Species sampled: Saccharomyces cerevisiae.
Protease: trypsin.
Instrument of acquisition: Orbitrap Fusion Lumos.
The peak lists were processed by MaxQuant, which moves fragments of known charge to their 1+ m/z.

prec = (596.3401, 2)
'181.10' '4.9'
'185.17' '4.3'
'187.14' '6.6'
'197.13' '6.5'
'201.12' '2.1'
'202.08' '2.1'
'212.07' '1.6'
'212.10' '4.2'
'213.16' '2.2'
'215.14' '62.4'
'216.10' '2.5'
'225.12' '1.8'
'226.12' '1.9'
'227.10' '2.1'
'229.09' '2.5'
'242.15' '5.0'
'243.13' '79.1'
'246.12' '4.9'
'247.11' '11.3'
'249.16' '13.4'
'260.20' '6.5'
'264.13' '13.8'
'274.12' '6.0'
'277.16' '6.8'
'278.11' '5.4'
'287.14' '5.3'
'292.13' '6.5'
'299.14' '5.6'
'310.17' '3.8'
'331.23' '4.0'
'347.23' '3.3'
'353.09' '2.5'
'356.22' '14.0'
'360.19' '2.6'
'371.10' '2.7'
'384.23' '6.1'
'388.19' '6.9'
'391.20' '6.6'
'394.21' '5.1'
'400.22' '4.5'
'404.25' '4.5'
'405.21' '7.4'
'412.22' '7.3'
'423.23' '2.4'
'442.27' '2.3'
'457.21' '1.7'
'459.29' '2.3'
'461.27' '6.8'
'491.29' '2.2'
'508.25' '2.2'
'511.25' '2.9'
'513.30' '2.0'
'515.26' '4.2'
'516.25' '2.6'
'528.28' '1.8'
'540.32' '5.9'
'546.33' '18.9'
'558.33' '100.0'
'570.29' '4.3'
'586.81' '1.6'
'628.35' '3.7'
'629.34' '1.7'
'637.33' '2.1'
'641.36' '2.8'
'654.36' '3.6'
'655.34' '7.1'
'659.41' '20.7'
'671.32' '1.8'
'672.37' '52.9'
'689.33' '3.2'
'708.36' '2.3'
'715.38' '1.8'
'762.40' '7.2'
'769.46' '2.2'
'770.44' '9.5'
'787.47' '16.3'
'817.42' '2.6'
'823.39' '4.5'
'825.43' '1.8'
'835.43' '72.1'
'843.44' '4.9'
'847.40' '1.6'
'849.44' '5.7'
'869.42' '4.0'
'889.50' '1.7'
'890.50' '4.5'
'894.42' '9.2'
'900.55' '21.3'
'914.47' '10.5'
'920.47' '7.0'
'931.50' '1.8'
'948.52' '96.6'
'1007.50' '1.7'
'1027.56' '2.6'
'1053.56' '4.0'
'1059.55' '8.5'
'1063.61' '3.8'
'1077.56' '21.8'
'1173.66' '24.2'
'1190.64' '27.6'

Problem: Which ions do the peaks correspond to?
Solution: 260.20 y2 | 264.13 a2 | 274.12 b2-18 | 292.13 b2 | 331.23 y3 | 388.19 b3-17 | 405.21 b3 | 442.27 y4-17 | 459.29 y4 | 515.26 b4-18 | 516.25 b4-17 | 546.33 y5 | 628.35 b5-18 | 659.41 y6 | 715.38 b6-18 | 769.46 y7-18 | 770.44 y7-17 | 787.47 y7 | 843.44 b7-18 | 900.55 y8 | 914.47 b8-18 | 1027.56 b9-18 | 1063.61 y9

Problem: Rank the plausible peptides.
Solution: QYLQISQAIK 99%

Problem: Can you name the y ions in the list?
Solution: y2, y3, y4, y5, y6, y7, y8 and y9.

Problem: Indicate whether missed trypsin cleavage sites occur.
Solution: None were missed.